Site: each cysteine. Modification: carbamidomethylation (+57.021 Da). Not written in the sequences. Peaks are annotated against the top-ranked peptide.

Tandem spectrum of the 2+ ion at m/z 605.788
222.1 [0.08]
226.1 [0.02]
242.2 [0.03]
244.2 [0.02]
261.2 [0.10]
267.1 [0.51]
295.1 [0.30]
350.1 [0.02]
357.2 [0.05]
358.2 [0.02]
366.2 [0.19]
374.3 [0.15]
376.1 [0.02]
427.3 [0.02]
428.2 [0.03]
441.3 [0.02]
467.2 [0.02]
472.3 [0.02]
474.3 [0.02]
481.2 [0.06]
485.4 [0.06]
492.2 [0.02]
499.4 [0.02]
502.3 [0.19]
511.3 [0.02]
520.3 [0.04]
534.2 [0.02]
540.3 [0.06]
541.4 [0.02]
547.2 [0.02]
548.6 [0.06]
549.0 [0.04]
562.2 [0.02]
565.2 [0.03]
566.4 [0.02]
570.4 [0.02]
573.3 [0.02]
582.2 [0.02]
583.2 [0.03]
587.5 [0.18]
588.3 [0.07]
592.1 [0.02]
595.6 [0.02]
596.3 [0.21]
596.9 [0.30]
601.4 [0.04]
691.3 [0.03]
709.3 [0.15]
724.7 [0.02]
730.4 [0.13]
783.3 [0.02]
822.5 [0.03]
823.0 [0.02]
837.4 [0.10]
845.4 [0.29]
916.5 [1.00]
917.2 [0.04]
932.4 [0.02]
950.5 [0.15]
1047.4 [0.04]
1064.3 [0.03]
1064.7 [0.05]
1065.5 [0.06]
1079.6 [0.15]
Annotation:
ion	m/z
y2-NH3	244.2
y2	261.2
a2	267.1
b2	295.1
b3	366.2
y3	374.3
b4	481.2
y4-NH3	485.4
y4	502.3
y9 2+	540.3
b5-H2O	592.1
precursor-H2O 2+	596.9
y5	601.4
b6-H2O	691.3
b6	709.3
y6	730.4
b7	837.4
y7	845.4
y8	916.5
b8-H2O	932.4
b8	950.5
b9-NH3	1047.4
y9	1079.6
What it could be:
1. MYADEVQLNK	0.99
Matched intensity: 72% | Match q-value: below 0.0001 | Protein: Eukaryotic translation initiation factor 4 gamma 2 (AB1Y20_001368, A0AB34K842) | Location: 1125-1134 | Protein's organism: Prymnesium parvum | Neutral mass: 1209.561 Da

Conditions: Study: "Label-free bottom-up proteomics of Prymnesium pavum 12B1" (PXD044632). Sample organism: Prymnesium parvum. Conditions of this sample: strain: 12B1; material: lyophilized cell pellet; extract: tryptic peptides (urea/SDS lysate). The sample was digested using trypsin. Instrument: Orbitrap Fusion (fragmentation by CID). Fragment masses are of low resolution, good to about 0.5 m/z.